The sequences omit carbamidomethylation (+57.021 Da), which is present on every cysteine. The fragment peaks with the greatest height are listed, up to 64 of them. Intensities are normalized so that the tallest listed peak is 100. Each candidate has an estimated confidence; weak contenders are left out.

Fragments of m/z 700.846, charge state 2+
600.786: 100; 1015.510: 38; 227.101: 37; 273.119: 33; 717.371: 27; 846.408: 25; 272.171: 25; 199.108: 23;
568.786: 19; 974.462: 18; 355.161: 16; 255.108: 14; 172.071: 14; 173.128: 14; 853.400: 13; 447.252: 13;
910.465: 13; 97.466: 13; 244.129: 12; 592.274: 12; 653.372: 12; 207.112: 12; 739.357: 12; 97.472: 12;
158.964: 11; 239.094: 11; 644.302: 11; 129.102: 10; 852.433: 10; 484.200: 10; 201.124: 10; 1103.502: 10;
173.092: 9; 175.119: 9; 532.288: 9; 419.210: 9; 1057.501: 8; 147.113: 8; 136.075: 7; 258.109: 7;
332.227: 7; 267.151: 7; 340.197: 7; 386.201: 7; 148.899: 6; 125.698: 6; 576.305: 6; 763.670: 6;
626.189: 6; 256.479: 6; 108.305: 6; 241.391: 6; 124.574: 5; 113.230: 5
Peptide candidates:
1. LSPEQEGQLM[+15.9949]PR: high, 99%
Molecular formula: C58H97N17O21S
Calculated mass: 1399.6766 Da
Share of listed intensity explained: 45%
Bonds covered: 10 of 11
From protein: Integrator complex subunit 1 (INTS1, Q8N201)
Residues: 306-317
Measured neutral mass: 1399.677 Da
Assignments: a2 173.13, y1 175.12, b2 201.12, y2 272.17, int. PEQ 355.16, y3 419.21, int. PEQE 484.20, y4 532.29, y10-CH4SO++ 568.79, y10-NH3++ 592.27, y10++ 600.79, y11++ 644.30, y6-CH4SO 653.37, y6 717.37, y7 846.41, y8-CH4SO 910.47, y8 974.46, y9 1103.50

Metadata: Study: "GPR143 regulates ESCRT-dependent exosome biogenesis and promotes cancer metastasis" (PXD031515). Species sampled: Homo sapiens. The instrument in this experiment was Q Exactive.